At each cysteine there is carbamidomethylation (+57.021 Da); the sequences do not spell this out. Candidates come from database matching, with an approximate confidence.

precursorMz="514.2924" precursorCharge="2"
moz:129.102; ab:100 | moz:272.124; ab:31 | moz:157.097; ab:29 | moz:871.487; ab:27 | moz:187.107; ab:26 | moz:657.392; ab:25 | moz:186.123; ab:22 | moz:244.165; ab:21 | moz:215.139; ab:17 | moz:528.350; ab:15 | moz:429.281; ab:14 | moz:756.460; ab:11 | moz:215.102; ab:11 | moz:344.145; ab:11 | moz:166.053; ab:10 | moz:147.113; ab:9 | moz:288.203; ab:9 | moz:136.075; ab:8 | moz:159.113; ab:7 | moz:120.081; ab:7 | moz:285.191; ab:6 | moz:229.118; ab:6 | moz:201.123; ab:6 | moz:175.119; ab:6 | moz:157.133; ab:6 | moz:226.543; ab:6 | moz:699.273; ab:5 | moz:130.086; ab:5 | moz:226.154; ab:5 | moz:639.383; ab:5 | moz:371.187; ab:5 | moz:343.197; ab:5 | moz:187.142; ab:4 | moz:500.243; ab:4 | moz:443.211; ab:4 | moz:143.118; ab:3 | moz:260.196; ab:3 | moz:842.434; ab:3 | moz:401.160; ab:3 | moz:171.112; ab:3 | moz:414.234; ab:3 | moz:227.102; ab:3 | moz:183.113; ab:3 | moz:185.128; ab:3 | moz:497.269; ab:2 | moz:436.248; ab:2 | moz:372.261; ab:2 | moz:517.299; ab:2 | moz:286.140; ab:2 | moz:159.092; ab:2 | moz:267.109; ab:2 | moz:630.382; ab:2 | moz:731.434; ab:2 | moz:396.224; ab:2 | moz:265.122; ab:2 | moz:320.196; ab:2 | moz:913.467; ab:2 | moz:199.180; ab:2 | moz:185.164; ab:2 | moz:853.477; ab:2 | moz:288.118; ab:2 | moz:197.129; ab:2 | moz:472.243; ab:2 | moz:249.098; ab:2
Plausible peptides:
1) GVDVEVGKPK (0.99)
Formula: C45H78N12O15; Error: -0.7 ppm; Explained intensity: 73%; Cleavages seen: 8 of 9; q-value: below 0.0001; Measured neutral mass: 1026.570 Da; Peptide ends: one end was not made by the enzyme; Order not shown by the fragments: G1-V2
What each peak is: a2 = 129.102; b3 = 272.124; b2 = 157.097; y8 = 871.487; int VD-CO = 187.107; y6 = 657.392; int GK = 186.123; y2 = 244.165; y5 = 528.350; y4 = 429.281; y7 = 756.460; int VD = 215.102; int DVE = 344.145; y1 = 147.113; int VGK = 285.191; int VE = 229.118; int VE-CO = 201.123; y1-NH3 = 130.086; y2-H2O = 226.154; y6-H2O = 639.383; int VDVE = 443.211; int EVGK = 414.234; y8 2+ = 436.248; y3 = 372.261; int EVG = 286.140; y6-H2O 2+ = 320.196; y8-H2O = 853.477

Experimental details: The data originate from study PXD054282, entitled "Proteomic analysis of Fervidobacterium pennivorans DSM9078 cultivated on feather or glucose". Source species: Fervidobacterium pennivorans DSM 9078. Sample conditions: strain: DSM 9078; genome: CP003260. Digestion enzyme: trypsin. Acquisition instrument: Orbitrap Exploris 480.